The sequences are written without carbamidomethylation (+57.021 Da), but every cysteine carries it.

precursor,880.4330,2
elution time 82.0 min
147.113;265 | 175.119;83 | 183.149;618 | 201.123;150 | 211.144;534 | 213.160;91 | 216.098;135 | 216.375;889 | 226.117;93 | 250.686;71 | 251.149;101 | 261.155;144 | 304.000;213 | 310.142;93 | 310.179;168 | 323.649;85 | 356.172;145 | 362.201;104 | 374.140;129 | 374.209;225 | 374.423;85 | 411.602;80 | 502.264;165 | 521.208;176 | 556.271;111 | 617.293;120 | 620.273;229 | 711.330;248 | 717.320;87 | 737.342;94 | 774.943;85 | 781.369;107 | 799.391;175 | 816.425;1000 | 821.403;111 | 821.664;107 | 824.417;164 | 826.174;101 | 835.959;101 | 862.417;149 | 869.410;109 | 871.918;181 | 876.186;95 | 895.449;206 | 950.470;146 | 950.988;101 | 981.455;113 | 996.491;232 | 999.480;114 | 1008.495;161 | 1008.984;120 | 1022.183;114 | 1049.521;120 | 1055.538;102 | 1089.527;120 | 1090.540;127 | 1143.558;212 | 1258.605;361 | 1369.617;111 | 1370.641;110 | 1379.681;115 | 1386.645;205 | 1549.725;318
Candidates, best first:
1) PLYQDFTALSNEAYK, near certain, 99%
Modifications: none
Formula: C81H118N18O26
Calculated monoisotopic mass: 1758.8465 Da
Error: +2.8 ppm
Bonds covered: 10 of 14
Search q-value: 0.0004
Protein match: Angiotensin-converting enzyme (ACE, P12820)
Taxon: Bos taurus
Measured neutral mass: 1758.851 Da
Order taken from the database: P1-L2, S10-A13
Explained peaks:
147.113;265 (y1) | 175.119;83 (unknown) | 183.149;618 (a2) | 201.123;150 (unknown) | 211.144;534 (b2) | 213.160;91 (unknown) | 216.098;135 (unknown) | 216.375;889 (unknown) | 226.117;93 (unknown) | 250.686;71 (unknown) | 251.149;101 (unknown) | 261.155;144 (unknown) | 304.000;213 (unknown) | 310.142;93 (unknown) | 310.179;168 (y2) | 323.649;85 (unknown) | 356.172;145 (unknown) | 362.201;104 (unknown) | 374.140;129 (unknown) | 374.209;225 (b3) | 374.423;85 (unknown) | 411.602;80 (unknown) | 502.264;165 (b4) | 521.208;176 (unknown) | 556.271;111 (unknown) | 617.293;120 (b5) | 620.273;229 (unknown) | 711.330;248 (y6) | 717.320;87 (unknown) | 737.342;94 (unknown) | 774.943;85 (unknown) | 781.369;107 (unknown) | 799.391;175 (unknown) | 816.425;1000 (unknown) | 821.403;111 (unknown) | 821.664;107 (unknown) | 824.417;164 (y7) | 826.174;101 (unknown) | 835.959;101 (unknown) | 862.417;149 (unknown) | 869.410;109 (unknown) | 871.918;181 (precursor-NH3^2) | 876.186;95 (unknown) | 895.449;206 (y8) | 950.470;146 (unknown) | 950.988;101 (unknown) | 981.455;113 (unknown) | 996.491;232 (y9) | 999.480;114 (unknown) | 1008.495;161 (unknown) | 1008.984;120 (unknown) | 1022.183;114 (unknown) | 1049.521;120 (b9) | 1055.538;102 (unknown) | 1089.527;120 (unknown) | 1090.540;127 (unknown) | 1143.558;212 (y10) | 1258.605;361 (y11) | 1369.617;111 (y12-NH3) | 1370.641;110 (unknown) | 1379.681;115 (unknown) | 1386.645;205 (y12) | 1549.725;318 (y13)

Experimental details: The sample originates from Bos taurus. Sample details: material: testes parenchyma. Proteins were digested with trypsin. MS/MS on Q Exactive, fragmentation by HCD.